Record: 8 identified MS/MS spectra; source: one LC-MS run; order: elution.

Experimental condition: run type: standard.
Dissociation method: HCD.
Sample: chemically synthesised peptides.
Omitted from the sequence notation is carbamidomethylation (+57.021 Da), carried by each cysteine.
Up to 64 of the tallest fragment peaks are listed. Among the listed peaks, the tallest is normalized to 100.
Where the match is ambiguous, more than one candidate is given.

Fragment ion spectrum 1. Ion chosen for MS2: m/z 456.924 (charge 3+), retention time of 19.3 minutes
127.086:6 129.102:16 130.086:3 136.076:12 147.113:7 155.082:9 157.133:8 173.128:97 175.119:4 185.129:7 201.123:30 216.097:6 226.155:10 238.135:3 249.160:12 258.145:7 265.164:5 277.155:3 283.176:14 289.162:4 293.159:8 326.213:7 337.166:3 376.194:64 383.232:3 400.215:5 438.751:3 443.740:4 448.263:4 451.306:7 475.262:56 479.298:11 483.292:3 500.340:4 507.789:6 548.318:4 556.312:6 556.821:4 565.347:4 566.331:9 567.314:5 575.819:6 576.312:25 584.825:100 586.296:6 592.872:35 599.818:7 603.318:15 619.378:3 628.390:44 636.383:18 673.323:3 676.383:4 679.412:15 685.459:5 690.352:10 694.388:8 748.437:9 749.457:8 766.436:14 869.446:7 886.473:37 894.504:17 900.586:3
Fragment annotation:
y1 +R: 175.119
y2 +N: 289.162
y3 +S: 376.194
y4 +V: 475.262
y4++: 238.135
y5 +Q: 603.318
y6 +S: 690.352
y8 +PV: 886.473
y8++: 443.740
y9++ +K: 507.789
y10++ +P: 556.312
y11++ +G: 584.825
b2 +SL: 201.123
b3 +G: 258.145
b5 +PK: 483.292
b7 +PV: 679.412
b9 +SQ: 894.504
y5-NH3: 586.296
y5-H2O++: 293.159
y6-NH3: 673.323
y6-NH3++: 337.166
y8-NH3: 869.446
y11-H2O++: 575.819
y11-NH3++: 576.312
b8-H2O: 748.437
b9-H2O++: 438.751
a2: 173.128
int. GP-CO: 127.086
int. GP: 155.082
int. SQ: 216.097
int. PK: 226.155
int. GPK: 283.176
Peptide call: SLGPKPVSQVSNR
Assignment confidence: 0.99

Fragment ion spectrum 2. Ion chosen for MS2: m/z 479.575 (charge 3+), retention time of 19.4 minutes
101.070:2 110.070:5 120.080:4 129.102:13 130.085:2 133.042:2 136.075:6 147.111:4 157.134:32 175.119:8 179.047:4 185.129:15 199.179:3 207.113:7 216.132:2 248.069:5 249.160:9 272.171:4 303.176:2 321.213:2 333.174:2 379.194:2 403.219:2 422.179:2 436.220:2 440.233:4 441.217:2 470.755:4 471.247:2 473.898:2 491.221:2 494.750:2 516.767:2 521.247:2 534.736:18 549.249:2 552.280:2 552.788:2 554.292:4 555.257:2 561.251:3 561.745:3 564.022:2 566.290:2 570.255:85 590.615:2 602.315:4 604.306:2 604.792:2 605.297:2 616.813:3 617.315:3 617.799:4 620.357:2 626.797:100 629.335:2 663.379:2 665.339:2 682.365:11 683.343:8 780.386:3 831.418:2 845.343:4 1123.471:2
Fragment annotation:
y1 +R: 175.119
y3 +SC: 422.179
y4 +V: 521.247
y8++: 491.221
y9++ +S: 534.736
y10++ +A: 570.255
y11++ +I: 626.797
y12++ +L: 683.343
b2 +AL: 185.129
y10-H2O++: 561.251
y10-NH3++: 561.745
a2: 157.134
precursor-NH3+++: 473.898
int. SC: 248.069
imm(C(cam)): 133.042
Peptide call: ALIASRSGCVSCR
Assignment confidence: 0.99

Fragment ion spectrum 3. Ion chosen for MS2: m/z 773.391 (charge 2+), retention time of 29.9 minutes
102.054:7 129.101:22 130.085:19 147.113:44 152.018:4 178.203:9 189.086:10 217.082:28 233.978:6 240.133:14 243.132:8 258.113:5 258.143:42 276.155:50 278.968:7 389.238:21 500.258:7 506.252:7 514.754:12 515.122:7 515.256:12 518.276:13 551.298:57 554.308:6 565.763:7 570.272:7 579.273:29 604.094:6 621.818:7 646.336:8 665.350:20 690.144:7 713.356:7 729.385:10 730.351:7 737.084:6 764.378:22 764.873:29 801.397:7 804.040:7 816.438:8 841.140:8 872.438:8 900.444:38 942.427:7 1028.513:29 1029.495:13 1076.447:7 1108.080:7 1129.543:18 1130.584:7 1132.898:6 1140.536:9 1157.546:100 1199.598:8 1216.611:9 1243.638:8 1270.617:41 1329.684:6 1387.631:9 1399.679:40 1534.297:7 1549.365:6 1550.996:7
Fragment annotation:
y1 +K: 147.113
y2 +E: 276.155
y3 +I: 389.238
y4 +E: 518.276
y5 +Q: 646.336
y7 +AV: 816.438
y9++ +ER: 551.298
y10 +D: 1216.611
y11 +L: 1329.684
y11++: 665.350
b2 +SE: 217.082
b6: 730.351
b8 +AV: 900.444
b9 +Q: 1028.513
b9++: 514.754
b10 +E: 1157.546
b10++: 579.273
b11 +I: 1270.617
b12 +E: 1399.679
y1-H2O: 129.101
y1-NH3: 130.085
y2-H2O: 258.143
y10-NH3: 1199.598
b10-NH3: 1140.536
b10-H2O++: 570.272
a2: 189.086
a10: 1129.543
precursor-H2O++: 764.378
precursor-NH3++: 764.873
int. EL: 243.132
imm(E): 102.054
b9++ M+1: 515.256
Peptide call: SELDERAVQEIEK
Assignment confidence: 0.99

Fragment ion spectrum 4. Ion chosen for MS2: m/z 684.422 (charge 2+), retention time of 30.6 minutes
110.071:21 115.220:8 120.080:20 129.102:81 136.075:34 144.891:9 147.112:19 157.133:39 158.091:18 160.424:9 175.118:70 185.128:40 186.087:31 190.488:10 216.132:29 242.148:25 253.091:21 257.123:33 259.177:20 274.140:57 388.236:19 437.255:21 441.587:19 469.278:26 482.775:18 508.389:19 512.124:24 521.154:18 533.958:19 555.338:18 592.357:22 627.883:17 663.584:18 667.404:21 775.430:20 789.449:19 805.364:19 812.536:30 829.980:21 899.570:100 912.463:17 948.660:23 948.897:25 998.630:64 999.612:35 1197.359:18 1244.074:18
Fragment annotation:
y1 +R: 175.118
y7: 812.536
y8 +S: 899.570
y9 +V: 998.630
y11++ +GQ: 592.357
y12++ +A: 627.883
b2 +IA: 185.128
b3 +G: 242.148
b5 +QV: 469.278
y1-NH3: 158.091
y6-NH3: 667.404
y10-NH3++: 555.338
a2: 157.133
int. AGQ: 257.123
Peptide call: IAGQVSKPLLSVR
Assignment confidence: 0.99

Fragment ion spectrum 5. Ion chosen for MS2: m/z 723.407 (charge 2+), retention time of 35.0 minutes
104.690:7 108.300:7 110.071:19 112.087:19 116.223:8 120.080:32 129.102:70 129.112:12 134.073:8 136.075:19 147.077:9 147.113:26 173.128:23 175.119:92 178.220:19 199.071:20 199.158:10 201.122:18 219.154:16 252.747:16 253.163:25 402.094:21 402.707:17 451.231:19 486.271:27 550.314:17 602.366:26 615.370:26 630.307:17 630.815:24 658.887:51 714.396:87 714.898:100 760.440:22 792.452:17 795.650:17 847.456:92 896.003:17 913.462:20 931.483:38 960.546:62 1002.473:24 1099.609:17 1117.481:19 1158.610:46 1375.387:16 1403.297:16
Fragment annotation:
y1 +R: 175.119
y5: 602.366
y8 +SSA: 847.456
y9 +L: 960.546
y11++ +LR: 615.370
y12++ +S: 658.887
b4: 486.271
b9: 931.483
b11 +LN: 1158.610
y10-NH3++: 550.314
b2-H2O: 199.071
precursor-H2O++: 714.396
precursor-NH3++: 714.898
int. SL-CO: 173.128
int. SL: 201.122
imm(R-NH3): 112.087
imm(R): 129.112
Peptide call: ESLRLSSASLNIR
Assignment confidence: 0.99

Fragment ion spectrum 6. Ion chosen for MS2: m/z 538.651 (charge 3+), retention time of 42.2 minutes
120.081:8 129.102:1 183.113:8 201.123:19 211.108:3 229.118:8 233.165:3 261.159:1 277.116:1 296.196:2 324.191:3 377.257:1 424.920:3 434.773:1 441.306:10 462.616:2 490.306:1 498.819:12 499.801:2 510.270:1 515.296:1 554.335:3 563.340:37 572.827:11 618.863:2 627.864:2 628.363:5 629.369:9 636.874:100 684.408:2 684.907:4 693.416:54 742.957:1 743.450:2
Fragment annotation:
y7++: 441.306
y8++ +D: 498.819
y9++ +E: 563.340
y10++ +F: 636.874
y10+++: 424.920
y11++ +I: 693.416
y11+++: 462.616
y12++ +V: 742.957
b2 +EV: 229.118
y1-H2O: 129.102
y8-NH3++: 490.306
y9-H2O++: 554.335
y10-H2O++: 627.864
y10-NH3++: 628.363
y11-H2O++: 684.408
y11-NH3++: 684.907
b2-H2O: 211.108
b3-H2O: 324.191
a2: 201.123
int. IF-CO: 233.165
int. IF: 261.159
int. FE: 277.116
imm(F): 120.081
Peptide call: EVIFEDVLLRRPK
Assignment confidence: 0.99

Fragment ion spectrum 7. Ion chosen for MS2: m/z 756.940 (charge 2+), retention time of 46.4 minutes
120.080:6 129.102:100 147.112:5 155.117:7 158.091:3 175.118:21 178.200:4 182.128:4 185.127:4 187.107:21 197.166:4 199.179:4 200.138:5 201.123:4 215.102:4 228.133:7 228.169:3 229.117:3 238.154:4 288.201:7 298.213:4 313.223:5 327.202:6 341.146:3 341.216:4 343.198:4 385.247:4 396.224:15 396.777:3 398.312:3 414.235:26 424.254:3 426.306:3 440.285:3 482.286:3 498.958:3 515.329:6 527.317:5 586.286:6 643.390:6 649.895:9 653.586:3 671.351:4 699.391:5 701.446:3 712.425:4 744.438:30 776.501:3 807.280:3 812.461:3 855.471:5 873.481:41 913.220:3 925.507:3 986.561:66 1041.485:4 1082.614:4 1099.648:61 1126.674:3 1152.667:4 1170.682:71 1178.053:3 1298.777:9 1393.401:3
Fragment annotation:
y1 +R: 175.118
y2 +L: 288.201
y4 +NL: 515.329
y5 +Q: 643.390
y6 +T: 744.438
y7 +E: 873.481
y8 +L: 986.561
y9 +L: 1099.648
y10 +A: 1170.682
y11 +K: 1298.777
y11++: 649.895
b2 +DV: 215.102
b3 +K: 343.198
b4 +A: 414.235
b5 +L: 527.317
y1-NH3: 158.091
y7-H2O: 855.471
y9-NH3: 1082.614
y10-H2O: 1152.667
b4-H2O: 396.224
a2: 187.107
int. AL: 185.127
int. KA: 200.138
int. NL: 228.133
int. VK: 228.169
int. ALL: 298.213
int. KAL: 313.223
int. NLL: 341.216
int. KALL: 426.306
Peptide call: DVKALLETQNLLR
Assignment confidence: 0.99

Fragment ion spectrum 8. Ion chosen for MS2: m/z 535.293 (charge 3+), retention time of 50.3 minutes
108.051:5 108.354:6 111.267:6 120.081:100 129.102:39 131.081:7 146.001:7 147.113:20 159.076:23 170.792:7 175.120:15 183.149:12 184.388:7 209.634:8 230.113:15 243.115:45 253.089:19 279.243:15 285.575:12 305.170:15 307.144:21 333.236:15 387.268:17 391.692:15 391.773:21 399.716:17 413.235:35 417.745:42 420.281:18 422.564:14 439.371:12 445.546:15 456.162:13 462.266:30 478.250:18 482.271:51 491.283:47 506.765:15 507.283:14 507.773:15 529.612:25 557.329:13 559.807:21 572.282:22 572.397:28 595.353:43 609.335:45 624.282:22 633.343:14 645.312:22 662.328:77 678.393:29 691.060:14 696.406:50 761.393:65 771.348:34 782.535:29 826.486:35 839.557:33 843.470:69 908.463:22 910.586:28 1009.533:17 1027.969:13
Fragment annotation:
y1 +K: 147.113
y2 +C: 307.144
y5 +QNL: 662.328
y6 +V: 761.393
y7 +F: 908.463
y8 +T: 1009.533
b4: 482.271
b5 +L: 595.353
b6 +T: 696.406
b7 +F: 843.470
y1-H2O: 129.102
y5-NH3: 645.312
y10-H2O++: 609.335
b6-H2O: 678.393
b7-H2O++: 413.235
precursor-NH3+++: 529.612
imm(F): 120.081
Peptide call: RPDLLTFVQNLCK
Assignment confidence: 0.99